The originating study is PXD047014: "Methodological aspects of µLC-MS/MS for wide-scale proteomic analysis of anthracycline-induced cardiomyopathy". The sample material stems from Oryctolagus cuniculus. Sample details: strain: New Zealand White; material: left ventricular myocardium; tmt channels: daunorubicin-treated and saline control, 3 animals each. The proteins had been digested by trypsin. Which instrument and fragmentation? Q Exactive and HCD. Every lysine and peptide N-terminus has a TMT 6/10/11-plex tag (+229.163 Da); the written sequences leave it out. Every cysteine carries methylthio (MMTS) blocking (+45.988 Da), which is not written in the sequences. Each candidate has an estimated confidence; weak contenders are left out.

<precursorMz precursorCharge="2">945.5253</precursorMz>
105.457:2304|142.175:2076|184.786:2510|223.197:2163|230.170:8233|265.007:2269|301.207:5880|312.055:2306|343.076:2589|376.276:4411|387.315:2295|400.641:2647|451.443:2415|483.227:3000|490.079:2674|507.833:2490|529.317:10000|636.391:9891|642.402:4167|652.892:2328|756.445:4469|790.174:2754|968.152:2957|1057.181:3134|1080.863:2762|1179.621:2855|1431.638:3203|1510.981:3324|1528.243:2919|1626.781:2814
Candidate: AIDINPDSAQPYK
Probability correct: 99%
Formula: C79[13C]8H138N18[15N]2O26 | Calculated monoisotopic mass: 1889.0300 Da | Mass error: +3.2 ppm | Matched intensity: 44% | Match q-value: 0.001 | Residues the ladder does not order: I2-D3, P6-Q10, P11-Y12
Peaks accounted for:
230.170 tag ion
301.207 b1
376.276 y1
529.317 b3
636.391 y3
642.402 b4
756.445 b5